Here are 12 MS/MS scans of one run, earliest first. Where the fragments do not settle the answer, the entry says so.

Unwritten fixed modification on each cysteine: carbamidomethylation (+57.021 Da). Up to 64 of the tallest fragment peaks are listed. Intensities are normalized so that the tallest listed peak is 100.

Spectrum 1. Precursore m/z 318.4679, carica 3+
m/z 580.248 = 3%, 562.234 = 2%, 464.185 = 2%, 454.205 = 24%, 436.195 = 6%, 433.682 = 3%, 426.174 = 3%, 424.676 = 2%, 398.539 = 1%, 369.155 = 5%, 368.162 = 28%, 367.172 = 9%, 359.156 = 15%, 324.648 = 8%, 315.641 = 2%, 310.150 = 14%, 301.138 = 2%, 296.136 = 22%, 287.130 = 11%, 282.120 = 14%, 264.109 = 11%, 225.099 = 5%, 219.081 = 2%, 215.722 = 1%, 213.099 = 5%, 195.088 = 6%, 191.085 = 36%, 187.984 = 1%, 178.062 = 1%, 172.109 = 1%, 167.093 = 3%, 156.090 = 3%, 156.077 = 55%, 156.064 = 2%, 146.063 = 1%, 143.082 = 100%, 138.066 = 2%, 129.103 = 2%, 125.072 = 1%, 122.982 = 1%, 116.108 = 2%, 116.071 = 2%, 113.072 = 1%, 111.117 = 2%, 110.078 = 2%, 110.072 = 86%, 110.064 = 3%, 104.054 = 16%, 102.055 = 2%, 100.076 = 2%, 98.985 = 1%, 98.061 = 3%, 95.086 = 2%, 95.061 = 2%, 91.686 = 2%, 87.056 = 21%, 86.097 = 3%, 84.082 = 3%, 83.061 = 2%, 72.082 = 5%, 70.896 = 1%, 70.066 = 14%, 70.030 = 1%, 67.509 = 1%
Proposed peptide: SMSGHSGPGH
Estimated confidence: 0.99
Ion assignments: 70.07 (Imm-P), 104.05 (Imm-M), 110.07 (Imm-H), 138.07 (y1-H2O), 156.08 (y1), 191.09 (a2), 195.09 (y2-H2O), 213.10 (y2), 219.08 (b2), 225.10 (internal-HS), 264.11 (internal-SGH-H2O), 282.12 (internal-SGH), 287.13 (y6-H2O^2+), 296.14 (y6^2+), 310.15 (y3), 315.64 (y7-H2O^2+), 324.65 (y7^2+), 359.16 (y8-H2O^2+), 367.17 (y4), 368.16 (y8^2+), 369.16 (internal-SGHS), 424.68 (y9-H2O^2+), 433.68 (y9^2+), 436.20 (y5-H2O), 454.21 (y5)

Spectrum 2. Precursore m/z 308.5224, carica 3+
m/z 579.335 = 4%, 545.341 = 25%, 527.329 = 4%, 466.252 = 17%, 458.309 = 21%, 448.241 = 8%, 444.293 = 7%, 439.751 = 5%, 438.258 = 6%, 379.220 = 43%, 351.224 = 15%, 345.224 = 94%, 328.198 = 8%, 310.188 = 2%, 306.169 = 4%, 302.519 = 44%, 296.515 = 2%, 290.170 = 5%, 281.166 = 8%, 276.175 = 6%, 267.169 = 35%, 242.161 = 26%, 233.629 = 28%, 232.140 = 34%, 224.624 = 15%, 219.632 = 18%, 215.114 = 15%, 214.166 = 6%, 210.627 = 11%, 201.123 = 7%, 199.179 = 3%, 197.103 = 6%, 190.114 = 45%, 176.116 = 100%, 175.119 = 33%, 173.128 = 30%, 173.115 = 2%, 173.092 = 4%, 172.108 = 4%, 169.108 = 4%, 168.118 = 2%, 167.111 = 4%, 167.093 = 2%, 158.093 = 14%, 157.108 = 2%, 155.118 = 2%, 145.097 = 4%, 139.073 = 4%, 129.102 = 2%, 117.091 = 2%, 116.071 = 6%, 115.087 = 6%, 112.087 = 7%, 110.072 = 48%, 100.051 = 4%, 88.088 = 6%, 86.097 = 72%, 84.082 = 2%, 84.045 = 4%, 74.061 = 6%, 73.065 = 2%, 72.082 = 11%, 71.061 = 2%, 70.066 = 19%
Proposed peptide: R[+28.0313]GHSLLGR
Estimated confidence: 0.85
Ion assignments: 86.10 (Imm-L/I), 110.07 (Imm-H), 112.09 (Imm-R-NH3), 157.11 (y1-H2O), 158.09 (y1-NH3), 173.12 (y3^2+), 173.13 (internal-SL-CO), 175.12 (y1), 190.11 (b3^2+), 201.12 (internal-SL), 214.17 (a2), 215.11 (y2-NH3), 224.62 (b4-H2O^2+), 232.14 (y2), 233.63 (b4^2+), 242.16 (b2), 281.17 (b5-H2O^2+), 290.17 (b5^2+), 302.52 (p-H2O^3+), 328.20 (y3-NH3), 345.22 (y3), 351.22 (a3), 379.22 (b3), 438.26 (a4), 448.24 (b4-H2O), 458.31 (y4), 466.25 (b4), 527.33 (y5-H2O), 545.34 (y5), 579.34 (b5)

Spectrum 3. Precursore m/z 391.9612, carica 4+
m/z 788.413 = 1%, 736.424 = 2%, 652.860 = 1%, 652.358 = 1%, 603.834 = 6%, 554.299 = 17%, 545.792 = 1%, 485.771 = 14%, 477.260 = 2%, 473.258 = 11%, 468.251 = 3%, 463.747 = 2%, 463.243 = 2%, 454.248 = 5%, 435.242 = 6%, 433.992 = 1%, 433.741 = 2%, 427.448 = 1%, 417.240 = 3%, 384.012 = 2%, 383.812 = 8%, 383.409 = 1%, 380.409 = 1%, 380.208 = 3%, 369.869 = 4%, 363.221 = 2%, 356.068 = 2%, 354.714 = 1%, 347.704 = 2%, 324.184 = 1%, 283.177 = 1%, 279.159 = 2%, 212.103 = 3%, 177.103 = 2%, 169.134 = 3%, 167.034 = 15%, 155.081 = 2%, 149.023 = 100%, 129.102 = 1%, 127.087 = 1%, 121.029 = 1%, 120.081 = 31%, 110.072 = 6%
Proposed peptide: FGGPVHHQAQR[+28.0313]FR
Estimated confidence: 0.75
Runners-up: FGGPVHHQAQRFR[+28.0313] (0.05)
The peaks do not settle the modification site.
Ion assignments for the first candidate: 110.07 (Imm-H), 120.08 (Imm-F), 177.10 (a2), 212.10 (internal-GGP), 324.18 (y7^3+), 369.87 (y8^3+), 417.24 (y6^2+), 435.24 (y10^3+), 454.25 (y11^3+), 473.26 (y12^3+), 477.26 (y7-NH3^2+), 485.77 (y7^2+), 545.79 (y8-NH3^2+), 554.30 (y8^2+), 603.83 (y9^2+), 652.36 (y10^2+), 652.86 (y10^2+ 13C)

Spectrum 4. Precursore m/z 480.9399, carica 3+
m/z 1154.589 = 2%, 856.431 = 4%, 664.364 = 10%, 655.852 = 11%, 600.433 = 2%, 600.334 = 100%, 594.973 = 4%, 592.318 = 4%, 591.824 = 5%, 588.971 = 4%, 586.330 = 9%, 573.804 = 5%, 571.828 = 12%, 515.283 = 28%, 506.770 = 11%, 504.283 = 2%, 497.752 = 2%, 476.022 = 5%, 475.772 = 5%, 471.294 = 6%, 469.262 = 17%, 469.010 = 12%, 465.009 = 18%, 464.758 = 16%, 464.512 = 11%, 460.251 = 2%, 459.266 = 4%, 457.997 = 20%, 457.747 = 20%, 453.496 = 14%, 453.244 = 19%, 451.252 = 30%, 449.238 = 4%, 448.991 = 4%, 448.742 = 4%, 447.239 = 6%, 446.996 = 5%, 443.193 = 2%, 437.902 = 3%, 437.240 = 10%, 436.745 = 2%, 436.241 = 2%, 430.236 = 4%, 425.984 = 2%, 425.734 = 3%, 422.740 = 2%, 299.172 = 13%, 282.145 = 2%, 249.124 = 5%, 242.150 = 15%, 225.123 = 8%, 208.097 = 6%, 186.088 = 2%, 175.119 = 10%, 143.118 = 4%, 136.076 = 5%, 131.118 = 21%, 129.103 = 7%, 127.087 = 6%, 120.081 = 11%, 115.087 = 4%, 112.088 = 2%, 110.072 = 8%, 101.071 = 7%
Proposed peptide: LQGLQGSGGR[+28.0313]GGGLR
Estimated confidence: 0.85
Ion assignments: 101.07 (Imm-Q), 112.09 (Imm-R-NH3), 175.12 (y1), 186.09 (internal-QG), 225.12 (b2-NH3), 242.15 (b2), 282.15 (b3-NH3), 299.17 (b3), 422.74 (y9^2+), 451.25 (y10^2+), 459.27 (y5), 506.77 (y11-NH3^2+), 515.28 (y11^2+), 571.83 (y12^2+), 591.82 (y13-NH3^2+), 600.33 (y13^2+), 655.85 (y14-NH3^2+), 664.36 (y14^2+)

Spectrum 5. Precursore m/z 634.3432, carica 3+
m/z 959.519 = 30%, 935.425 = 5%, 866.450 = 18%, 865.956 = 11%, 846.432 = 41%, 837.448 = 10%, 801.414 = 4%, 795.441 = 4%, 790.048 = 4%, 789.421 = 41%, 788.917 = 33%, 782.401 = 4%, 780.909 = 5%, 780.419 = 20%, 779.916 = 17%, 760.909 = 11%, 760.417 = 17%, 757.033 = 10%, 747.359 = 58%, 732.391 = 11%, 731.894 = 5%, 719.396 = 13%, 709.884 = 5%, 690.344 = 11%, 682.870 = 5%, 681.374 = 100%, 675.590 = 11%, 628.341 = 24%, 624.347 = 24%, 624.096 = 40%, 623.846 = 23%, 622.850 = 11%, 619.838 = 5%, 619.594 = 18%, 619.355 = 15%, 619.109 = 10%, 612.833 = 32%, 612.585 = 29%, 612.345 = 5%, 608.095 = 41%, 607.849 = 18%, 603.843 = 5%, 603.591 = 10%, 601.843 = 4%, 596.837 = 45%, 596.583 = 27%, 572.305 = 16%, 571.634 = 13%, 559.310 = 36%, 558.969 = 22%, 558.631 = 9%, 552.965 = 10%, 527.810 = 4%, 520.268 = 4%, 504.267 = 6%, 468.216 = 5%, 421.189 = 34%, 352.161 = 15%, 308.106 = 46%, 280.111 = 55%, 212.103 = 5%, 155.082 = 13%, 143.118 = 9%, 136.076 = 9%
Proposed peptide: GLGPGGTPFPGQGPPQR[+28.0313]PR
Estimated confidence: 0.30
Ion assignments: 143.12 (a2), 212.10 (internal-GPG), 558.63 (y16^3+), 559.31 (y10^2+), 628.34 (p-H2O^3+), 681.37 (y12^2+), 731.89 (y13^2+), 760.42 (y14^2+), 779.92 (y15-H2O^2+), 780.42 (y15-NH3^2+), 788.92 (y15^2+), 789.42 (y15^2+ 13C), 837.45 (y16^2+), 865.96 (y17^2+), 866.45 (y17^2+ 13C)

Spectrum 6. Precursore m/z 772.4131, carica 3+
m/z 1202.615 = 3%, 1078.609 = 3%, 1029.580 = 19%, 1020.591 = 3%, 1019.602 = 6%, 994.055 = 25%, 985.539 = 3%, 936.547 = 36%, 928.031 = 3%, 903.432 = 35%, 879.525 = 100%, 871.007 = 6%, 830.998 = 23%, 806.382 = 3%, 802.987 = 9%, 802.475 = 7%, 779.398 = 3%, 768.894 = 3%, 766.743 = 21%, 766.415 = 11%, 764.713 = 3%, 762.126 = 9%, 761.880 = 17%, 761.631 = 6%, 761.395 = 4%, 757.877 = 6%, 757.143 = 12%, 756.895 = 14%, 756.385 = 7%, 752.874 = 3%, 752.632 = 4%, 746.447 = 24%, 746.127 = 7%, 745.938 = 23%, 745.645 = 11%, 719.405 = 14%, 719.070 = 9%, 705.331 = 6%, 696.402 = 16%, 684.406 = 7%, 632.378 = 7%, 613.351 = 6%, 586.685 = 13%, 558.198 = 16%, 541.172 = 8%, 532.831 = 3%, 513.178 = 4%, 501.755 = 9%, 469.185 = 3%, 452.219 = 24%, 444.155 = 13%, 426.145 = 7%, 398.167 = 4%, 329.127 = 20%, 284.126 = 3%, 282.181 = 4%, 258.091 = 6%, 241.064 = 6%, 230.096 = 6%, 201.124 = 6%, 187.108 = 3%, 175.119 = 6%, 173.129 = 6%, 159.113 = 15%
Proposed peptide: CPADNPGLVQAQPR[+28.0313]VPLTPTR
Estimated confidence: 0.80
Ion assignments: 175.12 (y1), 230.10 (a2), 258.09 (b2), 284.13 (internal-PAD), 329.13 (b3), 398.17 (internal-PADN), 426.15 (b4-H2O), 444.16 (b4), 532.83 (y9^2+), 541.17 (b5-NH3), 558.20 (b5), 632.38 (y11^2+), 684.41 (y6), 696.40 (y12^2+), 719.07 (y20^3+), 719.41 (y20^3+ 13C), 745.94 (y13^2+), 757.88 (b14-H2O^2+), 766.42 (p-H2O^3+), 766.74 (p-NH3^3+), 802.48 (y14^2+), 831.00 (y15^2+), 871.01 (y16-NH3^2+), 879.53 (y16^2+), 928.03 (y17-NH3^2+), 936.55 (y17^2+), 985.54 (y18-NH3^2+), 994.06 (y18^2+), 1029.58 (y19^2+)

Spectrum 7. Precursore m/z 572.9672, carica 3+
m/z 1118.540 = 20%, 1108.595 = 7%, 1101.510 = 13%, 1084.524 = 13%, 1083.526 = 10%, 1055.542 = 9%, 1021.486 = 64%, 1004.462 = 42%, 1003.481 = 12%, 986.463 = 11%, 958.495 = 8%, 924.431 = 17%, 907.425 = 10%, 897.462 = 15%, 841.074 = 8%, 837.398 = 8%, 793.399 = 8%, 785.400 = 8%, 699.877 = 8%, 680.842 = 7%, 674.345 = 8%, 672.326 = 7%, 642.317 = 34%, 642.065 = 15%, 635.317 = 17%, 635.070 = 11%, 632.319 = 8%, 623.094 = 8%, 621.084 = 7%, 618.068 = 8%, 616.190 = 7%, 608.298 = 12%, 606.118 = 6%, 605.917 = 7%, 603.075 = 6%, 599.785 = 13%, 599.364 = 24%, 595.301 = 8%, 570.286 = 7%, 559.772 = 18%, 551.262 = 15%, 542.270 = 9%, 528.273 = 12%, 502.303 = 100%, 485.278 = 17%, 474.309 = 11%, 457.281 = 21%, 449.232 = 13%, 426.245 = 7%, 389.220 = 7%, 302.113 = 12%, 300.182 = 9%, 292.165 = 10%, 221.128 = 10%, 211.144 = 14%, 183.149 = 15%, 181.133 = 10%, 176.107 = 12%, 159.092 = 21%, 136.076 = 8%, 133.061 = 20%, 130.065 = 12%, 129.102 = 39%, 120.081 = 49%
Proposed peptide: KYPLPPPSGR[+28.0313]YNWN
Estimated confidence: 0.85
Ion assignments: 133.06 (y1), 136.08 (Imm-Y), 159.09 (Imm-W), 183.15 (internal-PL-CO), 211.14 (internal-PL), 292.17 (b2), 300.18 (b5^2+), 302.11 (y2-NH3), 389.22 (b3), 426.25 (internal-PSGR[+28.0313]), 474.31 (a4), 485.28 (b4-NH3), 502.30 (b4), 551.26 (y9-NH3^2+), 559.77 (y9^2+), 599.79 (y10-NH3^2+), 608.30 (y10^2+), 699.88 (b12^2+), 837.40 (y6), 924.43 (y7), 1003.48 (y8-H2O), 1004.46 (y8-NH3), 1021.49 (y8), 1101.51 (y9-NH3), 1118.54 (y9)

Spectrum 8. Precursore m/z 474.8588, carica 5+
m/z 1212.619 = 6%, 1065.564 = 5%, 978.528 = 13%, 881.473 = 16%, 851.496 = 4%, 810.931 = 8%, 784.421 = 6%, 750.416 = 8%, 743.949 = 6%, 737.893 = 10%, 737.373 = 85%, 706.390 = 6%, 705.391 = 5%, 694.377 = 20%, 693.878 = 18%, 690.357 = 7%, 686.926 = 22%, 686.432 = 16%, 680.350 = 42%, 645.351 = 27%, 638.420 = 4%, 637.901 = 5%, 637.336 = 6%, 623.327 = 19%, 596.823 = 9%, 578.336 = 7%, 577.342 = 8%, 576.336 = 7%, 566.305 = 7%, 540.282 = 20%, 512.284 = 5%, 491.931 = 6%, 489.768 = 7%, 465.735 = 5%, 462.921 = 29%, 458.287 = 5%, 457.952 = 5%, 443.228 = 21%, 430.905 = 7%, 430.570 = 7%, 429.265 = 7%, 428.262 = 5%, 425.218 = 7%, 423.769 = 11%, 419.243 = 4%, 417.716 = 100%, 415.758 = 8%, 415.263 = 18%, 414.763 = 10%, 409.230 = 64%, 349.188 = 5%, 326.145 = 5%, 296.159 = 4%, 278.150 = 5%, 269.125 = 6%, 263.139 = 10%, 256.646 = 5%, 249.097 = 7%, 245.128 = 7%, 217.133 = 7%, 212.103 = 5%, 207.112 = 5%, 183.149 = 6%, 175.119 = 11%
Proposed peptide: FPPTPPLFSPPPR[+28.0313]HHLDPHR
Estimated confidence: 0.80
Ion assignments: 175.12 (y1), 217.13 (a2), 245.13 (b2), 278.15 (internal-PPT-H2O), 296.16 (internal-PPT), 409.23 (y3), 425.22 (b4-H2O), 430.57 (y10^3+), 430.91 (y10^3+ 13C), 443.23 (b4), 462.92 (y11^3+), 491.93 (y12^3+), 512.28 (a5), 540.28 (b5), 596.82 (y9^2+), 637.34 (b6), 645.35 (y10^2+), 693.88 (y11^2+), 694.38 (y11^2+ 13C), 750.42 (b7), 784.42 (internal-PR[+28.0313]HHLD), 810.93 (y13^2+)

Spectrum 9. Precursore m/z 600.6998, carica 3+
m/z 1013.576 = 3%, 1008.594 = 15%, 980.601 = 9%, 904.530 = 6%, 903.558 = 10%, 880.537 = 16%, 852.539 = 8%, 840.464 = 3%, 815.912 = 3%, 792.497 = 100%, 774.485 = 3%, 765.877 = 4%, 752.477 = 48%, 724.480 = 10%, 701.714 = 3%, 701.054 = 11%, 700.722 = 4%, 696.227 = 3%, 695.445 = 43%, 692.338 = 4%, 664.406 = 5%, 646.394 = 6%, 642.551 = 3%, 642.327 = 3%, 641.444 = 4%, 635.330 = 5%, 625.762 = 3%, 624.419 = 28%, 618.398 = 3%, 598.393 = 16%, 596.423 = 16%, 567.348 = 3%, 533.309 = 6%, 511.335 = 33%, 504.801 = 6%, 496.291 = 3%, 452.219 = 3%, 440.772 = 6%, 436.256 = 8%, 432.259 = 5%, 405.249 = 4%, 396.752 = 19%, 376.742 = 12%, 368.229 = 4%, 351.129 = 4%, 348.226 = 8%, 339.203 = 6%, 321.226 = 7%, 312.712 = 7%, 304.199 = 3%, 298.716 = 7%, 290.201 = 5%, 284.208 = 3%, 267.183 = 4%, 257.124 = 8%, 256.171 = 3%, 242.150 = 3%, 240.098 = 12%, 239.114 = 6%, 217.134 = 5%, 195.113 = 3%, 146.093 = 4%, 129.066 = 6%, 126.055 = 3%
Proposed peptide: VR[+28.0313]INLQQQPPPLQIK
Estimated confidence: 0.90
Ion assignments: 195.11 (internal-PP), 242.15 (internal-LQ), 256.17 (b4^2+), 257.12 (internal-QQ), 267.18 (b2-NH3), 284.21 (b2), 304.20 (b5-NH3^2+), 312.71 (b5^2+), 339.20 (internal-PLQ), 348.23 (y6^2+), 368.23 (b6-NH3^2+), 376.74 (b6^2+), 396.75 (y7^2+), 405.25 (internal-PPPL), 432.26 (b7-NH3^2+), 436.26 (internal-PPLQ), 440.77 (b7^2+), 496.29 (b8-NH3^2+), 504.80 (b8^2+), 511.34 (b4), 533.31 (internal-PPPLQ), 596.42 (a5), 598.39 (y5), 624.42 (b5), 646.39 (internal-PPPLQI), 695.45 (y6), 724.48 (a6), 752.48 (b6), 792.50 (y7), 852.54 (a7), 880.54 (b7), 980.60 (a8), 1008.59 (b8)

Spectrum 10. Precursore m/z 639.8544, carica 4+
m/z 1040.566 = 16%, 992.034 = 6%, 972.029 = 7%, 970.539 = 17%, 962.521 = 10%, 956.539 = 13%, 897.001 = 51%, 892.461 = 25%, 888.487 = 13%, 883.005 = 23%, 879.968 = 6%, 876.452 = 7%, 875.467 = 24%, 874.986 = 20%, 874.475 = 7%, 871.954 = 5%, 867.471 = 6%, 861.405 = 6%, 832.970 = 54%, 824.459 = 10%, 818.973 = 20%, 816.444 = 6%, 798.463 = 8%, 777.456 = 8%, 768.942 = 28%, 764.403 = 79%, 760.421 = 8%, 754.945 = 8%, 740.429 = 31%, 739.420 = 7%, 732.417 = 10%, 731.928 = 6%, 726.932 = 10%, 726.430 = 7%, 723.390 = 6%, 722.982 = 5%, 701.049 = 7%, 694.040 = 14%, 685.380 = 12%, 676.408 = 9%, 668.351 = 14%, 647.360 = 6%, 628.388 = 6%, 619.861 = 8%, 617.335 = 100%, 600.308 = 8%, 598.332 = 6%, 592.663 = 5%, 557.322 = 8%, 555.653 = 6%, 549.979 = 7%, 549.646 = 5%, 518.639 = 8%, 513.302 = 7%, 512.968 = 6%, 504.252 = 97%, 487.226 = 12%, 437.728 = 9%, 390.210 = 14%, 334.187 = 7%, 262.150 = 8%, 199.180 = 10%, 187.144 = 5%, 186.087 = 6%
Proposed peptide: QLR[+28.0313]MQLQQR[+28.0313]LQGQQFLNQSR
Estimated confidence: 0.85
Ion assignments: 186.09 (internal-QG), 262.15 (y2), 334.19 (b5-H2O^2+), 390.21 (y3), 437.73 (y7-H2O^2+), 487.23 (y4-NH3), 504.25 (y4), 512.97 (b12^3+), 513.30 (b12^3+ 13C), 555.65 (b13^3+), 557.32 (b4), 598.33 (b14^3+), 600.31 (y5-NH3), 617.34 (y5), 619.86 (b9^2+), 647.36 (b15^3+), 668.35 (b5-NH3), 676.41 (b10^2+), 685.38 (b5), 740.43 (b11^2+), 760.42 (b12-NH3^2+), 764.40 (y6), 768.94 (b12^2+), 798.46 (b6), 824.46 (b13-NH3^2+), 832.97 (b13^2+), 879.97 (y14^2+), 888.49 (b14-NH3^2+), 892.46 (y7), 897.00 (b14^2+), 970.54 (b15^2+), 992.03 (y16-NH3^2+)

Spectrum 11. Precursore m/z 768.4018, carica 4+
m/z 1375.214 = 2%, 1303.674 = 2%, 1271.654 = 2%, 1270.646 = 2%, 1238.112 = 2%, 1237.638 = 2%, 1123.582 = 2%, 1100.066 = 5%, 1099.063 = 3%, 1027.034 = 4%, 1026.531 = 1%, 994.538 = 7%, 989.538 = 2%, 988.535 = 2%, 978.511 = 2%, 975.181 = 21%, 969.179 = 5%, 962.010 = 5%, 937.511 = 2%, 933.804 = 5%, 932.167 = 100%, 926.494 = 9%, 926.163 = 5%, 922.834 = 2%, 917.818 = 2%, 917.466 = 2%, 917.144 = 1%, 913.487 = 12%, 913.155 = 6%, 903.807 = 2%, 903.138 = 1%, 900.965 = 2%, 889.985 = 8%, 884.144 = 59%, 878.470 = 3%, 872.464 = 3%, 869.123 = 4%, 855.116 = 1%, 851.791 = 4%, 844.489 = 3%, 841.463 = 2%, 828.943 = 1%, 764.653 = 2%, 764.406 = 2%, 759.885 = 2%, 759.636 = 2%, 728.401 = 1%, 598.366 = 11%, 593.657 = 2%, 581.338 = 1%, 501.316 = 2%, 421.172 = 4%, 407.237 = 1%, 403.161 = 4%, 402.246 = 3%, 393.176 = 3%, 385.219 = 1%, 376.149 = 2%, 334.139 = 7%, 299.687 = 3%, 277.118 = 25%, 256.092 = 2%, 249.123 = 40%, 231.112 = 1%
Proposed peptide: FEGSPGLR[+28.0313]FEGSPGGLR[+28.0313]FEGPGGQPVGGLR
Estimated confidence: 0.85
Ion assignments: 249.12 (a2), 277.12 (b2), 299.69 (y6^2+), 334.14 (b3), 385.22 (y4-NH3), 393.18 (a4), 402.25 (y4), 403.16 (b4-H2O), 421.17 (b4), 501.32 (y5), 581.34 (y6-NH3), 593.66 (y18^3+), 598.37 (y6), 841.46 (y17^2+), 851.79 (y25^3+), 872.46 (b8), 884.14 (y26^3+), 889.99 (y18^2+), 900.97 (b17^2+), 913.16 (y27^3+), 913.49 (y27^3+ 13C), 932.17 (y28^3+), 937.51 (y10), 962.01 (y20^2+), 975.18 (y29^3+), 994.54 (y11), 1026.53 (y21^2+), 1100.07 (y22^2+), 1123.58 (y12), 1270.65 (y13), 1271.65 (y13 13C)

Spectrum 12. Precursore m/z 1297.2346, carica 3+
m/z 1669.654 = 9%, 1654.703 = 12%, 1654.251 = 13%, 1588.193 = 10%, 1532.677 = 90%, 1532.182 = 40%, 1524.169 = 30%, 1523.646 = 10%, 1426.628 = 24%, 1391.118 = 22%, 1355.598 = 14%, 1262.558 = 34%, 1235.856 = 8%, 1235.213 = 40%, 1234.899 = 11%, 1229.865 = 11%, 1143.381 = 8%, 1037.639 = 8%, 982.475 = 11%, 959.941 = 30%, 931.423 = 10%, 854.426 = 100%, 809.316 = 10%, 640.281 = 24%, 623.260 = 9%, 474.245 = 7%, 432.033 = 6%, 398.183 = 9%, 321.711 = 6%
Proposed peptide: DAPWNNQPDAAWNSQFEGPWN[+0.9840]SQHEQPPWGGGQR
Estimated confidence: 0.40
Runners-up: DAPWNNQPDAAWNSQFEGPWNSQ[+0.9840]HEQPPWGGGQR (0.30); DAPWNNQPDAAWNSQFEGPWNSQHEQ[+0.9840]PPWGGGQR (0.10)
The peaks do not settle the modification site.
Ion assignments for the first candidate: 398.18 (internal-PWN), 474.25 (y5), 640.28 (internal-PWNNQ), 809.32 (b7-NH3), 854.43 (y8), 931.42 (y16^2+), 959.94 (y17^2+), 982.48 (y9), 1235.21 (y32^3+), 1262.56 (y22^2+), 1355.60 (y23^2+), 1391.12 (y24^2+), 1426.63 (y25^2+), 1523.65 (y27-H2O^2+), 1524.17 (y27-NH3^2+), 1532.68 (y27^2+), 1588.19 (y28-NH3^2+)

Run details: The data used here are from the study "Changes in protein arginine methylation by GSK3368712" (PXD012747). Sample: Homo sapiens. The sample was digested using trypsin. Fragmentation technique: HCD.